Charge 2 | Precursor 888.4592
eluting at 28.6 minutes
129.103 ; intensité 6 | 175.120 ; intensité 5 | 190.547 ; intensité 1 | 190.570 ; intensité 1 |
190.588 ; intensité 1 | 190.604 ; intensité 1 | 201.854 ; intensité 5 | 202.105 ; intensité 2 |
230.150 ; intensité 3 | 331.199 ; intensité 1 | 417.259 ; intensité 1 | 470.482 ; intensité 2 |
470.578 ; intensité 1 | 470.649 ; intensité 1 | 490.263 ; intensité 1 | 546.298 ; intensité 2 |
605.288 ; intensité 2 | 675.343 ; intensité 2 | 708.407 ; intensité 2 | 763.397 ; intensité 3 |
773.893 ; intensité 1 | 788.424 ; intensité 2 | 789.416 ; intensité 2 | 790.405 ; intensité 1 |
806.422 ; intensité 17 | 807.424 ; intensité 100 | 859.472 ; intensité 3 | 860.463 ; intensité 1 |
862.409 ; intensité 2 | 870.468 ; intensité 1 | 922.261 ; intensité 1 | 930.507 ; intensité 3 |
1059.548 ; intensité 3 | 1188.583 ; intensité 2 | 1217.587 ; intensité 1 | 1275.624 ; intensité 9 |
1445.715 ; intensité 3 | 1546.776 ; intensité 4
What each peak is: 175.120 = y1 +R, 417.259 = y3 +NK, 546.298 = y4 +E, 675.343 = y5 +E, 788.424 = y6 +I, 859.472 = y7 +A, 930.507 = y8 +A, 1059.548 = y9 +E, 1188.583 = y10 +E, 1275.624 = y11 +S, 1445.715 = y13 +GI, 1546.776 = y14 +T, 773.893 = y14++, 230.150 = b2 +TK, 331.199 = b3 +T
Sequence: TKTGISEEAAIEENKR (confidence 0.99)
Modifications: none
Formula: C73H126N22O29
Explained intensity: 22%
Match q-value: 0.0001
Order not shown by the fragments: T1-K2, G4-I5, N14-K15

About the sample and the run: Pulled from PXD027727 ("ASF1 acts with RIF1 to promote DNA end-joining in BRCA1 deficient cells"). Species of origin: Homo sapiens. Sample details: strain: HEK293T; material: cells; genotype: SFB tag knock-in at endogenous RIF1 N-terminus; treatment: bait: SFB-RIF1; extract: soluble fraction, tandem affinity purification. Enzyme: trypsin. Acquired on Q Exactive HF with HCD.